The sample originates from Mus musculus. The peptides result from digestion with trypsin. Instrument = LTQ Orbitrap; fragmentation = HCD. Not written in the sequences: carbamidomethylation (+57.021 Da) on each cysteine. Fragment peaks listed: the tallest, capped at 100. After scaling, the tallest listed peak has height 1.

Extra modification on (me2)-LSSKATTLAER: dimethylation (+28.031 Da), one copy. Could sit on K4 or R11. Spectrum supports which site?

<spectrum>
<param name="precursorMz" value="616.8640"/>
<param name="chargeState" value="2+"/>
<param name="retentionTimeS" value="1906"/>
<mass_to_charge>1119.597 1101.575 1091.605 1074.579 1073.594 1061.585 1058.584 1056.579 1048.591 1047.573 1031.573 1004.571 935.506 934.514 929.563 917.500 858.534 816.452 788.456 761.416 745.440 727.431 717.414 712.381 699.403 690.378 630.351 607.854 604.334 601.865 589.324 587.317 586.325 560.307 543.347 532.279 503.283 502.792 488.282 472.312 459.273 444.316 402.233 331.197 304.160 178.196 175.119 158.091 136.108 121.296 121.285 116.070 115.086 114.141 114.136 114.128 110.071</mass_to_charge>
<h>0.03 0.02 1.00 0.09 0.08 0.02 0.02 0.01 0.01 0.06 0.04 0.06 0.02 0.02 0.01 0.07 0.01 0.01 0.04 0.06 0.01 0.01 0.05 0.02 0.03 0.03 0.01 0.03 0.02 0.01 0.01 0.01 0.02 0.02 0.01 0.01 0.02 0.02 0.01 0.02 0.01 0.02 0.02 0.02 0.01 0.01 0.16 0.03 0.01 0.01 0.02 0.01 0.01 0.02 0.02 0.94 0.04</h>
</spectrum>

site: K4 | peptide: (me2)-LSSK(me2)ATTLAER. The fragment evidence, y1 at 175.119, y6 at 690.378 and y7 at 761.416, agrees with K4 but not with R11.

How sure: probable
Explained peaks: a1 = 114.128 | y1-NH3 = 158.091 | y1 = 175.119 | y2 = 304.160 | internal SSK(me2) = 331.197 | internal SSK(me2)A = 402.233 | a4 = 444.316 | y8²⁺ = 459.273 | b4 = 472.312 | y4 = 488.282 | y9²⁺ = 502.792 | b5 = 543.347 | y5 = 589.324 | precursor-H2O²⁺ = 607.854 | y6 = 690.378 | b7-H2O = 727.431 | b7 = 745.440 | y7 = 761.416 | b8 = 858.534 | b9 = 929.563 | y9 = 1004.571 | y10-H2O = 1073.594 | y10-NH3 = 1074.579 | y10 = 1091.605